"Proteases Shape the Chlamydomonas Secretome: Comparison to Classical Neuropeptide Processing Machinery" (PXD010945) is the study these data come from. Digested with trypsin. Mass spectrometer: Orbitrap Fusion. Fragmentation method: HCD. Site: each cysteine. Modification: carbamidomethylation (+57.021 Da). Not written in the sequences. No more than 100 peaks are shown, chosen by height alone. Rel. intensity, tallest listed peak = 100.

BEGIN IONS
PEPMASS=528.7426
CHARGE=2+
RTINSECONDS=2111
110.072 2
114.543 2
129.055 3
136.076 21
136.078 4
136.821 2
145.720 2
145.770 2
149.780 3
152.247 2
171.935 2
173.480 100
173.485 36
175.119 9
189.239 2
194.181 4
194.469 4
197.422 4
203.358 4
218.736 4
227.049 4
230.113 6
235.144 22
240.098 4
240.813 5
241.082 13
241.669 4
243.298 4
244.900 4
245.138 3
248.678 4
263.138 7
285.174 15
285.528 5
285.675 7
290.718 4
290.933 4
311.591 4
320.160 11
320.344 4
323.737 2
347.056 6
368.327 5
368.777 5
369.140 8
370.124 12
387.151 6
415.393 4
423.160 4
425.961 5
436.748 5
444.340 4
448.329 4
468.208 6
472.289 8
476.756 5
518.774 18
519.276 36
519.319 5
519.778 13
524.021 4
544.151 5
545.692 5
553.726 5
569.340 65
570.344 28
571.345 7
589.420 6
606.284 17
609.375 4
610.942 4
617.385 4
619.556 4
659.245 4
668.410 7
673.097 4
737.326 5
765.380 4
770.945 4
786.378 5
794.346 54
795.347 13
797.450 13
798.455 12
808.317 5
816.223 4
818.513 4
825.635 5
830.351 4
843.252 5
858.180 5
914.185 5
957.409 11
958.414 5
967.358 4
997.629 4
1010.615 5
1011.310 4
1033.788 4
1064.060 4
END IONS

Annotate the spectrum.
[(136.076, "imm Y"), (175.119, "y(1)"), (235.144, "a(2)"), (263.138, "b(2)"), (320.160, "b(3)"), (606.284, "y(6)"), (737.326, "y(7)"), (794.346, "y(8)"), (795.347, "y(8)+i"), (957.409, "y(9)"), (958.414, "y(9)+i")]

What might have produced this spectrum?
1. VYGMSAGSER | confident
Likely interfering peptide: QEEVPPTVR (2+), giving b(3) 387.151, y(4) 472.289, y(5) 569.340, y(6) 668.410, y(7) 797.450